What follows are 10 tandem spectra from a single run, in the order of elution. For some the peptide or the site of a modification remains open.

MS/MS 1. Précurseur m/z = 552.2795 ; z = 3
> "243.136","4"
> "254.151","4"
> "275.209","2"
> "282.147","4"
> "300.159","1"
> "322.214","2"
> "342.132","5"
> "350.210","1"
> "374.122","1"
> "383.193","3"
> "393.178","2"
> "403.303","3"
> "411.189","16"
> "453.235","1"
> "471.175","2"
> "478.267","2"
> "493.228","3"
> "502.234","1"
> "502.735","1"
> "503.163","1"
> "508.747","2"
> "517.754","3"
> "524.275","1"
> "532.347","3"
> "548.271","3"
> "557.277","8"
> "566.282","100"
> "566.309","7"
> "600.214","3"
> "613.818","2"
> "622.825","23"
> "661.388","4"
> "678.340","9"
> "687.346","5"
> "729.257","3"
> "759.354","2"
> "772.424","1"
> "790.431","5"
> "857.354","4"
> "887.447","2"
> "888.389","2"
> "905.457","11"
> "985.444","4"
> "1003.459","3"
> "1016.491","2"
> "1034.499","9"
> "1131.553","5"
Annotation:
| m/z | ion |
|---|---|
| 243.136 | int. LE |
| 254.151 | a(3) |
| 275.209 | y(2) |
| 282.147 | b(3) |
| 300.159 | int. GLE |
| 342.132 | int. PED |
| 374.122 | int. EDE |
| 383.193 | a(4) |
| 393.178 | b(4)-H2O |
| 403.303 | y(3) |
| 411.189 | b(4) |
| 453.235 | y(7)²⁺ |
| 471.175 | int. PEDE |
| 503.163 | int. EDEE |
| 508.747 | y(8)-H2O²⁺ |
| 517.754 | y(8)²⁺ |
| 524.275 | b(5) |
| 532.347 | y(4) |
| 557.277 | y(9)-H2O²⁺ |
| 566.282 | y(9)²⁺ |
| 600.214 | int. PEDEE |
| 613.818 | y(10)-H2O²⁺ |
| 622.825 | y(10)²⁺ |
| 661.388 | y(5) |
| 678.340 | y(11)-H2O²⁺ |
| 687.346 | y(11)²⁺ |
| 729.257 | int. PEDEEE |
| 772.424 | y(6)-H2O |
| 790.431 | y(6) |
| 887.447 | y(7)-H2O |
| 905.457 | y(7) |
| 1016.491 | y(8)-H2O |
| 1034.499 | y(8) |
| 1131.553 | y(9) |
Putative IDs:
* [-18.0106]-EGLELPEDEEEKKK	leaning

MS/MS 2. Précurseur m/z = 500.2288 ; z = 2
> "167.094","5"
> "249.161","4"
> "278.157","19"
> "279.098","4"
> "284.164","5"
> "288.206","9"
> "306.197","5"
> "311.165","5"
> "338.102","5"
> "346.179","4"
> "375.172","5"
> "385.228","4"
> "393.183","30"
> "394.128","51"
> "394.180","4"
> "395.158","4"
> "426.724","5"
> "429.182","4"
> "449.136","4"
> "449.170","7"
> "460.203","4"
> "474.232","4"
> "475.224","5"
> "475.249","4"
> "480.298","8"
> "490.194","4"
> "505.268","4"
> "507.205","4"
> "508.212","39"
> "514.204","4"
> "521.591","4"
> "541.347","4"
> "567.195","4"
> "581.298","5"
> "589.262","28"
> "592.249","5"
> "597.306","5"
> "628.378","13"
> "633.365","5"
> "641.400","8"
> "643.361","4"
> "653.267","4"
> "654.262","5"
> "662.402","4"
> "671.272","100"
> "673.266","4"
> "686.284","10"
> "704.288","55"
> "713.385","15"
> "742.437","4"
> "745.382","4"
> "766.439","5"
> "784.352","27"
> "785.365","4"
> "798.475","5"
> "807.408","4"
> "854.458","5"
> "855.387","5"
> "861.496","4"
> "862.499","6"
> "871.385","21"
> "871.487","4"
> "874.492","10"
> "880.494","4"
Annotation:
| m/z | ion |
|---|---|
| 278.157 | y(2) |
| 279.098 | int. YD |
| 311.165 | b(3)-H2O |
| 375.172 | y(3)-H2O |
| 393.183 | y(3) |
| 394.128 | int. YDD |
| 474.232 | b(4)-H2O |
| 475.224 | b(4)-NH3 |
| 490.194 | y(4)-H2O |
| 508.212 | y(4) |
| 589.262 | b(5)-H2O |
| 653.267 | y(5)-H2O |
| 671.272 | y(5) |
| 704.288 | b(6)-H2O |
| 784.352 | y(6) |
| 871.385 | y(7) |
Putative IDs:
* QSIYDDMK	confident

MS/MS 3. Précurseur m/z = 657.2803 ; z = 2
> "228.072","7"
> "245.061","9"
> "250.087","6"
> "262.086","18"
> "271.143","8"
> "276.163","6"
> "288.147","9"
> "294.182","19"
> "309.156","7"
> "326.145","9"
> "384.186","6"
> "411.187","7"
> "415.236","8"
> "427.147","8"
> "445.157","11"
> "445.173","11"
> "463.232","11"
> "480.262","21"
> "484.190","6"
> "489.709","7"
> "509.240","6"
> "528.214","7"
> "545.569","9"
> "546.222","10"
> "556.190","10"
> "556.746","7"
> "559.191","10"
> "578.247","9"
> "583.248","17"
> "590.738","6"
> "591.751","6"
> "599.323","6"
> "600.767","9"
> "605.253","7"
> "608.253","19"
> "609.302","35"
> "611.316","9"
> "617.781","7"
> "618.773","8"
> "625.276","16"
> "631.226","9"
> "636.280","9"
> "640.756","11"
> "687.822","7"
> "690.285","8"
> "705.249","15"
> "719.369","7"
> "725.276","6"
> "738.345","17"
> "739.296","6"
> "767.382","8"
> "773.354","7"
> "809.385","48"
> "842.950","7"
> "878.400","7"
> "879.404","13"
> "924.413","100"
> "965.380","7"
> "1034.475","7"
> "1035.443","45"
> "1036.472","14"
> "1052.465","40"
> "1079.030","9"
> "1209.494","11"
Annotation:
| m/z | ion |
|---|---|
| 245.061 | b(2)-NH3 |
| 262.086 | b(2) |
| 294.182 | y(2) |
| 326.145 | b(3)-CH4SO |
| 445.157 | int. N[+0.9840]AEE |
| 445.173 | int. EEW |
| 463.232 | y(3)-NH3 |
| 480.262 | y(3) |
| 559.191 | b(5)-NH3 |
| 591.751 | y(9)-NH3²⁺ |
| 609.302 | y(4) |
| 625.276 | prec-CH4SO²⁺ |
| 705.249 | b(6) |
| 738.345 | y(5) |
| 809.385 | y(6) |
| 924.413 | y(7) |
| 1034.475 | y(8)-H2O |
| 1035.443 | y(8)-NH3 |
| 1052.465 | y(8) |
Putative IDs:
* NM[+15.9949]QN[+0.9840]AEEWFK	confident

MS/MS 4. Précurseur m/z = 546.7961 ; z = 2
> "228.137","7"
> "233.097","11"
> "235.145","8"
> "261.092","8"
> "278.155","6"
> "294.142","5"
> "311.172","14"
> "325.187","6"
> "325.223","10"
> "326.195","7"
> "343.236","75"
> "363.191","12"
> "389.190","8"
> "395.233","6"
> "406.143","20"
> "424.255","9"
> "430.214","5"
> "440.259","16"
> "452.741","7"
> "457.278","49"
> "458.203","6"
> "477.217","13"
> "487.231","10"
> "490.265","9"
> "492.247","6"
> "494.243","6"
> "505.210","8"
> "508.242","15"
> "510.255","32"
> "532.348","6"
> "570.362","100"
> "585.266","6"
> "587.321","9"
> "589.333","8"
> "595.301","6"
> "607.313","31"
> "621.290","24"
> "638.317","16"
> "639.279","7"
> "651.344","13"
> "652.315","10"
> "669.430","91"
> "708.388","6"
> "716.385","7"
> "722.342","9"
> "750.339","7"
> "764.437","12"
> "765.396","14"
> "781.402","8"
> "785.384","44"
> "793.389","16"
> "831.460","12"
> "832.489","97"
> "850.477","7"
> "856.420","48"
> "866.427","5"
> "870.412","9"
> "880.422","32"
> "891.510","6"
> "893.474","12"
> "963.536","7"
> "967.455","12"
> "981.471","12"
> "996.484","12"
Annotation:
| m/z | ion |
|---|---|
| 228.137 | int. LN |
| 233.097 | a(2) |
| 261.092 | b(2) |
| 311.172 | int. NPV |
| 325.187 | int. LNP |
| 325.223 | y(3)-H2O |
| 343.236 | y(3) |
| 406.143 | b(3)-H2O |
| 424.255 | int. VLNP |
| 457.278 | y(4) |
| 490.265 | int. YVLN |
| 505.210 | b(4)-H2O |
| 570.362 | y(5) |
| 669.430 | y(6) |
| 832.489 | y(7) |
| 963.536 | y(8) |
Putative IDs:
* EMYVLNPVK	confident

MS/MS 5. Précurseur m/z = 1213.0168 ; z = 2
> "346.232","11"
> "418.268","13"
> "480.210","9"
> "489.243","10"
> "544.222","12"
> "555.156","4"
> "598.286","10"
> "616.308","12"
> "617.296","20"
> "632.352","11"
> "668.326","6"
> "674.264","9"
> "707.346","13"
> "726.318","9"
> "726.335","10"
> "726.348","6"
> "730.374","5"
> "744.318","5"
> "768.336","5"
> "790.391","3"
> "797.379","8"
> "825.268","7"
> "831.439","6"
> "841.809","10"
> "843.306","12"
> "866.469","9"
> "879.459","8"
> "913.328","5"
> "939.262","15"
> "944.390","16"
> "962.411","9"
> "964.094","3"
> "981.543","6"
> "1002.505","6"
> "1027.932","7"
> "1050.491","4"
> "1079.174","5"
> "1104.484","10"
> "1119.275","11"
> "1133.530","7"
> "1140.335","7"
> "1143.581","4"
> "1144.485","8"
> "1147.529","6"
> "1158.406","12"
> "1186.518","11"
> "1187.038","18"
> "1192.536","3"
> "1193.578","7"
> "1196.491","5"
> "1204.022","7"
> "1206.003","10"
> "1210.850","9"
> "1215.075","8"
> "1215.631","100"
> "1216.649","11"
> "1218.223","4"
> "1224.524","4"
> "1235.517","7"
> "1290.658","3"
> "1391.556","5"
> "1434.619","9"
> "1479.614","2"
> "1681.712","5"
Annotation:
| m/z | ion |
|---|---|
| 489.243 | y(4) |
| 617.296 | y(5) |
| 674.264 | y(11)-NH3²⁺ |
| 726.335 | b(7)-H2O |
| 730.374 | y(6) |
| 797.379 | b(8)-H2O |
| 962.411 | y(16)²⁺ |
| 1204.022 | prec-H2O²⁺ |
| 1235.517 | y(10) |
| 1479.614 | y(12) |
| 1681.712 | y(14) |
Putative IDs:
* ETVGDLEAMN[+0.9840]EM[+15.9949]NDELQENAR	tentative
* ETVGDLEAMNEM[+15.9949]N[+0.9840]DELQENAR	doubtful
* ETVGDLEAM[+15.9949]N[+0.9840]EMNDELQENAR	doubtful
Same sequence; the site is what is uncertain.

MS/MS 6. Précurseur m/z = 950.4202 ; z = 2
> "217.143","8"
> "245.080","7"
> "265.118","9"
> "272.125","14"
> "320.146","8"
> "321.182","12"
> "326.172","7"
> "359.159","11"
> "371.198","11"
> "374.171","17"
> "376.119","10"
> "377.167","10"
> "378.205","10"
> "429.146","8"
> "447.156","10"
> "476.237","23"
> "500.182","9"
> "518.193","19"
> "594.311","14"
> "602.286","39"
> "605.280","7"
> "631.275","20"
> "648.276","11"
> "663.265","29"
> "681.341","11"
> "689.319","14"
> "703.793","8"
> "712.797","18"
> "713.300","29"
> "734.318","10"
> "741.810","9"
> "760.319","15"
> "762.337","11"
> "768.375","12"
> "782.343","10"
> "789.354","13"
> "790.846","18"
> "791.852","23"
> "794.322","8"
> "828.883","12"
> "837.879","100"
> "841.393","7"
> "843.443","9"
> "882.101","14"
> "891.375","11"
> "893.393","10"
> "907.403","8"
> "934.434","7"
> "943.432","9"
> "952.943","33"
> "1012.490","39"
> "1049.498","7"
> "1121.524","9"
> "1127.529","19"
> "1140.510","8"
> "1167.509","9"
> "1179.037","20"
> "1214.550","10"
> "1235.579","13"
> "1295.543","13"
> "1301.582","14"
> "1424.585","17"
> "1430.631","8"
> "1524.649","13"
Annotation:
| m/z | ion |
|---|---|
| 245.080 | b(2) |
| 272.125 | int. GVD |
| 320.146 | y(3) |
| 359.159 | y(4)-H2O |
| 376.119 | b(3) |
| 377.167 | y(4) |
| 429.146 | b(4)-H2O |
| 447.156 | b(4) |
| 476.237 | y(5) |
| 500.182 | b(5)-H2O |
| 518.193 | b(5) |
| 605.280 | y(6) |
| 631.275 | b(6) |
| 648.276 | b(11)²⁺ |
| 703.793 | b(12)-H2O²⁺ |
| 712.797 | b(12)²⁺ |
| 713.300 | b(12)²⁺ iso1 |
| 734.318 | y(7) |
| 760.319 | b(7) |
| 762.337 | b(13)²⁺ |
| 782.343 | b(14)-NH3²⁺ |
| 790.846 | b(14)²⁺ |
| 1140.510 | y(10) |
| 1295.543 | b(11) |
| 1424.585 | b(12) |
Putative IDs:
* EDMAALEKDYEEVGVDS	confident

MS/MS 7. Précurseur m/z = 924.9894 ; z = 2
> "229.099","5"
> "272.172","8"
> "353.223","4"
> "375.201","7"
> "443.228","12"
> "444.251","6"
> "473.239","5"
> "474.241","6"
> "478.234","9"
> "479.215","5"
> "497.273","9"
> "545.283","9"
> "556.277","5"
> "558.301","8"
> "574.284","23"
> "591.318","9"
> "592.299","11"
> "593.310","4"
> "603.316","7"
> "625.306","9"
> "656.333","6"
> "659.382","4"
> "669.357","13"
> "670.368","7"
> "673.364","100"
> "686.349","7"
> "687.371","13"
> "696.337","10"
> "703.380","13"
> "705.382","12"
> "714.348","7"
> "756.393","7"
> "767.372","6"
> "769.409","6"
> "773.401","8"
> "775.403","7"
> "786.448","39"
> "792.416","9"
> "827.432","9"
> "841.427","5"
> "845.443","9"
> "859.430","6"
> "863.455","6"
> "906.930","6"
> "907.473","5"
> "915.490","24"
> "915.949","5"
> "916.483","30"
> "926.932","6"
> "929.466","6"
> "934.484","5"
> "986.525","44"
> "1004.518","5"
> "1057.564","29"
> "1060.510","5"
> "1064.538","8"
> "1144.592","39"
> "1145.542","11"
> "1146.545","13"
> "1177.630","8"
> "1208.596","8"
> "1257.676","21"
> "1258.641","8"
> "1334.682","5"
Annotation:
| m/z | ion |
|---|---|
| 473.239 | b(4)-H2O |
| 479.215 | int. EFTT |
| 558.301 | y(6)-H2O |
| 574.284 | b(5)-H2O |
| 592.299 | b(5) |
| 656.333 | y(7)-NH3 |
| 673.364 | y(7) |
| 687.371 | b(6)-H2O |
| 705.382 | b(6) |
| 786.448 | y(8) |
| 792.416 | b(7) |
| 845.443 | b(8)-H2O |
| 863.455 | b(8) |
| 915.490 | y(9) |
| 916.483 | prec-NH3²⁺ |
| 934.484 | b(9) |
| 986.525 | y(10) |
| 1057.564 | y(11) |
| 1144.592 | y(12) |
| 1257.676 | y(13) |
Putative IDs:
* LEFTTLSAAELPGSSAVR	fairly confident

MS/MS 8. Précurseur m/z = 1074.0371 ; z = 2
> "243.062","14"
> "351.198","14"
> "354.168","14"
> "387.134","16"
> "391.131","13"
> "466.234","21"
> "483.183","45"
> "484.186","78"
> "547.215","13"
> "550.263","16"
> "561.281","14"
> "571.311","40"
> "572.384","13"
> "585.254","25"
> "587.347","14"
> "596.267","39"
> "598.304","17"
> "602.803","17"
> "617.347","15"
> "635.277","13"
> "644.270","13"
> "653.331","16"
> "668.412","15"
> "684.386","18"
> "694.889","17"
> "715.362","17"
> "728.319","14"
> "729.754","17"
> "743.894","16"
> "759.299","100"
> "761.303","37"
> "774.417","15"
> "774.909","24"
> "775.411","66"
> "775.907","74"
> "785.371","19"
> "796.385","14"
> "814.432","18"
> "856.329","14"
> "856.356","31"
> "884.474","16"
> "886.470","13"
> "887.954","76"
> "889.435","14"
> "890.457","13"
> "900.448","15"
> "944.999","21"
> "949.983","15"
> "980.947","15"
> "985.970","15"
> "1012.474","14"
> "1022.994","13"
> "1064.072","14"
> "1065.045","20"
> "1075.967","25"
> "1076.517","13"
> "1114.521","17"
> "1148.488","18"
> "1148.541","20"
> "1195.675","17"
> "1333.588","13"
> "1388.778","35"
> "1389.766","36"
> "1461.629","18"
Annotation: no ion series assigned
Putative IDs: unidentified

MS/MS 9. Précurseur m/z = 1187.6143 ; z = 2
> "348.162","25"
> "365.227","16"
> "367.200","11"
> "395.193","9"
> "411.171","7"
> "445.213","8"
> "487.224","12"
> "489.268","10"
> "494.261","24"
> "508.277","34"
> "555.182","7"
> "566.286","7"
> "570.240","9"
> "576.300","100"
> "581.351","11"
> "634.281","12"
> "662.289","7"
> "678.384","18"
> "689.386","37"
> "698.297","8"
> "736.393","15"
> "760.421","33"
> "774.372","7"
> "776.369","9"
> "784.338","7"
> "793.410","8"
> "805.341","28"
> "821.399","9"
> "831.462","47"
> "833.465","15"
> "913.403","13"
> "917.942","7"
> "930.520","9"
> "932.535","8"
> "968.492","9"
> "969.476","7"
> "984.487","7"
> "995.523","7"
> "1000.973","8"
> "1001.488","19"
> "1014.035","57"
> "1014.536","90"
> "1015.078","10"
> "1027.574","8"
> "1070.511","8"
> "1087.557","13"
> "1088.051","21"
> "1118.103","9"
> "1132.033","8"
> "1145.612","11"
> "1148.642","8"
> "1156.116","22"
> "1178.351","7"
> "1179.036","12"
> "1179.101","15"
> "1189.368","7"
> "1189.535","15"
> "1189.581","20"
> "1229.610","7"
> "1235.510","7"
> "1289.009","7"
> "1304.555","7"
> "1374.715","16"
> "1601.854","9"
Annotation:
| m/z | ion |
|---|---|
| 348.162 | b(3) |
| 445.213 | b(4) |
| 489.268 | y(4) |
| 576.300 | y(5) |
| 689.386 | y(6) |
| 760.421 | y(7) |
| 774.372 | b(7) |
| 831.462 | y(8) |
| 930.520 | y(9) |
| 1001.488 | b(9) |
| 1014.035 | y(19)²⁺ |
| 1014.536 | y(19)²⁺ iso1 |
| 1087.557 | y(20)²⁺ |
| 1088.051 | y(20)²⁺ iso1 |
| 1145.612 | y(11) |
| 1179.101 | prec-NH3²⁺ |
| 1229.610 | b(11) |
Putative IDs:
* SLM[+15.9949]PSLENLDLSQVAAISNDLK	confident

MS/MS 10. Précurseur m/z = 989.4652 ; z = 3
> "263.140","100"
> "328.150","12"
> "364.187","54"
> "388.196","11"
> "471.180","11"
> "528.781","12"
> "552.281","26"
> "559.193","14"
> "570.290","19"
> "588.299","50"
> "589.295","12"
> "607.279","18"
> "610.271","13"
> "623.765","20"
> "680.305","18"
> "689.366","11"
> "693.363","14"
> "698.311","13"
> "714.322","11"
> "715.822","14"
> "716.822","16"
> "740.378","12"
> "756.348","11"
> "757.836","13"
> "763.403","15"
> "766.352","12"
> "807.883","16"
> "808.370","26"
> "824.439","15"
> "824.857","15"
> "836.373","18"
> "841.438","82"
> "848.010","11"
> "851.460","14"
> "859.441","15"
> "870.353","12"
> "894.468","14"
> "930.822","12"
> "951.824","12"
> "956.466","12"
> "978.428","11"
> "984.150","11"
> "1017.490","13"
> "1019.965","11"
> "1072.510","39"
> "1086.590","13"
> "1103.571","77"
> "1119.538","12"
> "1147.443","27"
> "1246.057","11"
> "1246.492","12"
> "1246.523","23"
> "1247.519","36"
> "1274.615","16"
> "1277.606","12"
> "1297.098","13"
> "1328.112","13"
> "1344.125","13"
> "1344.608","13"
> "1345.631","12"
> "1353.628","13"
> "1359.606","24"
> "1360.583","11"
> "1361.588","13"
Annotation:
| m/z | ion |
|---|---|
| 263.140 | y(2) |
| 364.187 | y(3) |
| 570.290 | int. PGVSTQ |
| 763.403 | y(7) |
| 870.353 | b(7) |
| 1103.571 | y(11) |
| 1147.443 | b(9) |
| 1246.523 | b(10) |
| 1247.519 | b(10) iso1 |
| 1277.606 | y(12) |
| 1359.606 | b(11) |
Putative IDs:
* FDFQGTC[+71.0371]NYVLATTGC[+71.0371]PGVSTQGLTPF	fairly confident

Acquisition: The sample analysed here came from Homo sapiens. Sample conditions: material: cerebral cortex; clinical group: Alzheimer disease; extract: sarkosyl-insoluble fraction. The peptides come from proteins digested with trypsin. Spectra from timsTOF Pro.